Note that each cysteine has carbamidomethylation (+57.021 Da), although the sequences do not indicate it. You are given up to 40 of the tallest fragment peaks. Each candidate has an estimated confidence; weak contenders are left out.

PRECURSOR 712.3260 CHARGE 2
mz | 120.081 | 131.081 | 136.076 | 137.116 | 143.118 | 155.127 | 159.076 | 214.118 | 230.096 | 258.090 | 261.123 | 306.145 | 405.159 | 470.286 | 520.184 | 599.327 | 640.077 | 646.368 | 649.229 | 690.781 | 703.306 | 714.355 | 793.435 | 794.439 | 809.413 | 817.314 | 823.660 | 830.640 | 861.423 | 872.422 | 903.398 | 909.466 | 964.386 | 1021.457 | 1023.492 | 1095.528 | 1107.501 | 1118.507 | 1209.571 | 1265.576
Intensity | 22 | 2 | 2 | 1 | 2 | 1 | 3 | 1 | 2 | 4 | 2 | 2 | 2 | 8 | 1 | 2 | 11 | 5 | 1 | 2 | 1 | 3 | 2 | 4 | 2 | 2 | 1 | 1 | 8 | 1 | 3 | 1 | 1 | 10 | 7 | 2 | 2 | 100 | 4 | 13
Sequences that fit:
- SAFPCFDEPAFK(+8.01) [99%]
Molecular formula: C60[13C]6H90N12[15N]2O19S
Calculated mass: 1422.6369 Da
Share of listed intensity explained: 75%
Bond coverage: 8 of 11
Source protein: Leucyl-cystinyl aminopeptidase (LNPEP, Q9UIQ6)
Location: 301-312
Species: Homo sapiens
Observed mass: 1422.637 Da
Annotated peaks: 120.081 (Imm-F), 131.081 (a2), 137.116 (y1-H2O), 155.127 (y1), 159.076 (b2), 230.096 (internal PC-CO), 258.090 (internal PC), 306.145 (b3), 405.159 (internal FPC), 470.286 (y4), 520.184 (internal PCFD), 599.327 (y5), 649.229 (internal PCFDE), 714.355 (y6), 861.423 (y7), 1021.457 (y8), 1118.507 (y9), 1265.576 (y10)

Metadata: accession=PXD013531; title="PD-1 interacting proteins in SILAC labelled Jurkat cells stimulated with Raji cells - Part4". The material is from Homo sapiens. Sample details: strain: Jurkat T cells with heavy-labelled Raji B cells; material: PD-1-OST affinity-purified complexes from cell lysate; extract: Strep-Tactin affinity purification. The protease here was trypsin. Instrument = Orbitrap Fusion Lumos. Note that fragments of known charge are reported as if singly charged.